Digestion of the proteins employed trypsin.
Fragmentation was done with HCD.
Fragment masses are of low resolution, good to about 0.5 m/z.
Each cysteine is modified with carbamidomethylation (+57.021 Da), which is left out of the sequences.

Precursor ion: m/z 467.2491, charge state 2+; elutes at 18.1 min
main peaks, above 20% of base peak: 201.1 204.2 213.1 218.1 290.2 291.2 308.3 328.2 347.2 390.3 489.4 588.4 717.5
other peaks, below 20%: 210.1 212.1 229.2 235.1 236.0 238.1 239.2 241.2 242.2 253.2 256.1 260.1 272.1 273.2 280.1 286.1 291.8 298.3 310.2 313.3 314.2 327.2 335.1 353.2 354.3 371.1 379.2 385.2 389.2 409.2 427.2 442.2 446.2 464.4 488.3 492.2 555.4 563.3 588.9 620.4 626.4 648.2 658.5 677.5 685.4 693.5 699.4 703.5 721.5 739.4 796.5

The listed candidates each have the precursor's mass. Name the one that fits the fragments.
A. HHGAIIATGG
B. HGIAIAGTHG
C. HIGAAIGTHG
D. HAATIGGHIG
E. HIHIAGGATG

Candidate B. The counts of b and y ions that match are 1 for A, 16 for B, 14 for C, 3 for D and 2 for E.

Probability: 0.99
Peaks accounted for: 213.1 y(2), 280.1 a(3), 290.2 b(3)-H2O, 308.3 b(3), 314.2 y(3), 353.2 y(4)-H2O, 371.1 y(4), 379.2 b(4), 442.2 y(5), 492.2 b(5), 555.4 y(6), 563.3 b(6), 620.4 b(7), 626.4 y(7), 703.5 b(8)-H2O, 721.5 b(8), 739.4 y(8), 796.5 y(9)